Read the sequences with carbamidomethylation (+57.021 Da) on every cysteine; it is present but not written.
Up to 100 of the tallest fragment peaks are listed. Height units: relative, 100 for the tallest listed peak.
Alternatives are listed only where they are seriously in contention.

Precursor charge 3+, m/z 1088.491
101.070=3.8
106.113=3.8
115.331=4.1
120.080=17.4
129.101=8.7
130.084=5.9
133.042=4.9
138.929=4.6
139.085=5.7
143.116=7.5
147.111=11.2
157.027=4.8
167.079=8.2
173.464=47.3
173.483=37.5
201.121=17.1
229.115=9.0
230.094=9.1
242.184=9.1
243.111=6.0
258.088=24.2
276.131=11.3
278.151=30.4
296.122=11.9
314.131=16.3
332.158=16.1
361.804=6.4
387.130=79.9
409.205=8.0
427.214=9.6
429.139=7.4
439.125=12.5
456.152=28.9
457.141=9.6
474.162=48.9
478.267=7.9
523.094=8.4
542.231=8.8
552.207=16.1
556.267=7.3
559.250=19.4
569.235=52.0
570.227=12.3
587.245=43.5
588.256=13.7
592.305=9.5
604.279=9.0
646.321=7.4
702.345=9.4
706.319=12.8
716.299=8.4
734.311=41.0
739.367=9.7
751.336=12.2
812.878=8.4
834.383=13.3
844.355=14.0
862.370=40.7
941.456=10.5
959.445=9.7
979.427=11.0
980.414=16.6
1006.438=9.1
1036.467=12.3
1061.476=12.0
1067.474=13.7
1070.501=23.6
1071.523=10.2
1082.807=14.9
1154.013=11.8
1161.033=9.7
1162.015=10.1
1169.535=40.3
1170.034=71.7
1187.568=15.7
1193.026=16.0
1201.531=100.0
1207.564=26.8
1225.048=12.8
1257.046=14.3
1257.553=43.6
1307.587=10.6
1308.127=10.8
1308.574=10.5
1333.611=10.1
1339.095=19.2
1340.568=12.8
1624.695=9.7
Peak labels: y(1) = 147.111 | y(2) = 278.151 | y(4) = 478.267 | y(5) = 592.305 | y(6) = 739.367 | y(8) = 941.456 | y(9) = 1070.501 | y(10) = 1207.564 | y(10)^2 = 604.279 | y(14)^2 = 812.878 | y(17)^2 = 979.427 | y(21)^2 = 1201.531 | y(23)^2 = 1339.095 | b(2) = 258.088 | b(3) = 387.130 | b(4) = 474.162 | b(5) = 587.245 | b(6) = 734.311 | b(7) = 862.370 | y(1)-H2O = 129.101 | y(1)-NH3 = 130.084 | y(21)-CH4SO^2 = 1169.535 | y(21)-NH3^2 = 1193.026 | y(22)-NH3^2 = 1257.046 | b(4)-H2O = 456.152 | b(5)-H2O = 569.235 | b(6)-H2O = 716.299 | b(7)-H2O = 844.355 | a(1) = 133.042 | a(2) = 230.094 | a(5) = 559.250 | a(6) = 706.319 | p-NH3^3 = 1082.807 | internal SL = 201.121 | internal FQ = 276.131 | internal PES-H2O = 296.122 | internal PES = 314.131 | internal PSF = 332.158 | internal PESL = 427.214 | imm Q = 101.070 | imm F = 120.080 | y(21)-CH4SO^2+i = 1170.034
Ranked matches:
1. CPESLFQPSFLGM[Oxidation]ESCGIHETTFNSIMK: 99%
Modifications: oxidation on M13
Elemental formula: C141H215N35O46S4
Cleavages seen: 16 of 27
Stretches of unproven order: C1-P2, P8-L11, G12-E14, S15-I18, S25-I26

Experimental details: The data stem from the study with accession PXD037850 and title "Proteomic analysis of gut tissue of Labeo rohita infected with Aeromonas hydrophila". Organism(s): Labeo rohita. SDS lysis, FASP trypsin digestion, C18 tip cleanup; 1 ug peptides on Easy-nLC 1200 with Orbitrap Fusion, 120 min gradient, DDA, label-free quantification. Sample details: material: intestine tissue; treatment: vehicle (PBS injection); time: 48 hours post infection. The sample was digested using trypsin. The peptide ions were fragmented by HCD; the mass spectrometer was Orbitrap Fusion.